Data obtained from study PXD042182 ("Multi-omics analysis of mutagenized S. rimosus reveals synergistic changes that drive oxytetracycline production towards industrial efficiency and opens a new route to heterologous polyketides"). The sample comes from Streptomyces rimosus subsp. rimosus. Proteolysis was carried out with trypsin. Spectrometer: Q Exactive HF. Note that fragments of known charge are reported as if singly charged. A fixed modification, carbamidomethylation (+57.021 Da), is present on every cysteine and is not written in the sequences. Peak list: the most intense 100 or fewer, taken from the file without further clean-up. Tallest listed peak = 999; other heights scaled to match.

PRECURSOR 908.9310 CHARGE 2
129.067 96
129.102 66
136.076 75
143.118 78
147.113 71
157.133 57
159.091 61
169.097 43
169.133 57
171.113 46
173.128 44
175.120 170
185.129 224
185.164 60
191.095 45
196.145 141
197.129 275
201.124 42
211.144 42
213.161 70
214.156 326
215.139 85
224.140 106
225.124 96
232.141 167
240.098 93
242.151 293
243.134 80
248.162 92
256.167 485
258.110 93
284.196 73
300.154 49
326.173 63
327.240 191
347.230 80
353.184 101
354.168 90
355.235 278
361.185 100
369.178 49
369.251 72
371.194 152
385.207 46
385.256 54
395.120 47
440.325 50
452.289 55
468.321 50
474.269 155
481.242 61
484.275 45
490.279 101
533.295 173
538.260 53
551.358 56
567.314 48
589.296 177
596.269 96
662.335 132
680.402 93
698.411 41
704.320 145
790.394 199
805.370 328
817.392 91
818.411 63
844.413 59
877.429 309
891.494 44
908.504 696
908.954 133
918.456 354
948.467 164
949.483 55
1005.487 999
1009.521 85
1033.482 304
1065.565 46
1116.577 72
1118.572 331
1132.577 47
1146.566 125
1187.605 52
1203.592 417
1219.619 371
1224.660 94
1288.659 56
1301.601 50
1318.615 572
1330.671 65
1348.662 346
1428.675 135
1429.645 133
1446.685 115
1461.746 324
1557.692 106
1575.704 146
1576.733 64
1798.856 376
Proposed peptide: QIEQN[+0.9840]GLDLTDDLEGR
ID confidence: 99%
Modifications: deamidation on N5
Calculated mass: 1815.8487 Da
Matched intensity: 33%
Precursor neutral mass: 1815.847 Da
Order not shown by the fragments: Q1-I2
Peak labels: 175.120 is y(1), 232.141 is y(2), 361.185 is y(3), 474.269 is y(4), 589.296 is y(5), 704.320 is y(6), 805.370 is y(7), 918.456 is y(8), 1033.482 is y(9), 1146.566 is y(10), 1203.592 is y(11), 1318.615 is y(12), 1446.685 is y(13), 242.151 is b(2), 371.194 is b(3), 1301.601 is y(12)-NH3, 1428.675 is y(13)-H2O, 1429.645 is y(13)-NH3, 224.140 is b(2)-H2O, 225.124 is b(2)-NH3, 353.184 is b(3)-H2O, 354.168 is b(3)-NH3, 481.242 is b(4)-H2O, 596.269 is b(5)-H2O, 214.156 is a(2), 300.154 is LEG internal